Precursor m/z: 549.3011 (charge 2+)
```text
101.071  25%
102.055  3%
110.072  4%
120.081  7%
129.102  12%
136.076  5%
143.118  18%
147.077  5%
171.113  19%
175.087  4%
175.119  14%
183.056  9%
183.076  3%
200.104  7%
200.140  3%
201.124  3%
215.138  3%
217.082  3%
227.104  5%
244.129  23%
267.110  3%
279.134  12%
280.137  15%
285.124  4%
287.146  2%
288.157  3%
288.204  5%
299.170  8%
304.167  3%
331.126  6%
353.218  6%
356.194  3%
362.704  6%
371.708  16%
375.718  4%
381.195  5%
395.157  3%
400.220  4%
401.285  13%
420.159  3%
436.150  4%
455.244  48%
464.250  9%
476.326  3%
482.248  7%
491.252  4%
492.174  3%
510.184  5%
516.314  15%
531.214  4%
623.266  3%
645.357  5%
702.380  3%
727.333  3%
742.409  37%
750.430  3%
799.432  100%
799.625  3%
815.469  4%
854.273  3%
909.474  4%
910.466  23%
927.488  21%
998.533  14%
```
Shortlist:
* VAQGPEDLIR, 0.99
Modifications: none
Elemental formula: C47H80N14O16
Calculated monoisotopic mass: 1096.5877 Da
Bonds covered: 9 of 9
Protein match: Biotin carboxylase (SAMN02745219_01776, A0A1M6GLE0)
Residues: 170-179
Assignments:
imm. Q 101.071
imm. E 102.055
a2 143.118
b2 171.113
y1 175.119
int AQ 200.104
int PE 227.104
y2 288.204
b3 299.170
b4 356.194
y6-H2O²⁺ 362.704
y6²⁺ 371.708
y7²⁺ 400.220
y3 401.285
y8-H2O²⁺ 455.244
y8²⁺ 464.250
y9-NH3²⁺ 491.252
y4 516.314
y5 645.357
y6 742.409
y7 799.432
y8-H2O 909.474
y8-NH3 910.466
y8 927.488
y9 998.533

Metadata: Recorded for this sample: organism: Desulfofundulus kuznetsovii; strain: TPOSR; material: cells; genotype: wild type; treatment: electron donor: butanol; dose: 5 mM; medium: sulfate basal medium with cobalt and vitamin B12; time: mid-exponential phase; setting: 55 °C. The digestion used trypsin. Tandem mass spectra were obtained on Orbitrap Exploris 480 by means of HCD fragmentation.